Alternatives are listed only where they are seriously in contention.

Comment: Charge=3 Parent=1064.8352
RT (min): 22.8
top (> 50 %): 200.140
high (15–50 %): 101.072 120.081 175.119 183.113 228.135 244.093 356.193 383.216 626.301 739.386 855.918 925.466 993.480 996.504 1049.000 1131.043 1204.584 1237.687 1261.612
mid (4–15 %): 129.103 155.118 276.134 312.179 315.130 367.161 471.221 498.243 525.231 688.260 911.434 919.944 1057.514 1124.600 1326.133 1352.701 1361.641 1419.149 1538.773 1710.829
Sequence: NLQDAENFFQFQGDADDLKAWLQDAHR
Assignment confidence: 99%
Modifications: none
Formula: C141H202N40O46
Theoretical neutral mass: 3191.4697 Da
Precursor mass error: +4.4 ppm
Cleavages seen: 21 of 26
Neutral mass: 3191.484 Da
Ions assigned: imm Q 101.072, imm F 120.081, y1 175.119, a2 200.140, b2 228.135, int. QD 244.093, int. FQ 276.134, y2 312.179, int. QDA 315.130, b3 356.193, y3 383.216, b4 471.221, y4 498.243, b5-17 525.231, y5 626.301, y6 739.386, y15^2 855.918, y16-17^2 911.434, y16^2 919.944, y7 925.466, y17^2 993.480, y8 996.504, y18-17^2 1049.000, y18^2 1057.514, y9 1124.600, y19^2 1131.043, y20^2 1204.584, y10 1237.687, y11 1352.701, y23^2 1361.641, y24^2 1419.149, y13 1538.773, y15 1710.829

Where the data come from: The enzyme used for digestion was trypsin. Run on Q Exactive Plus.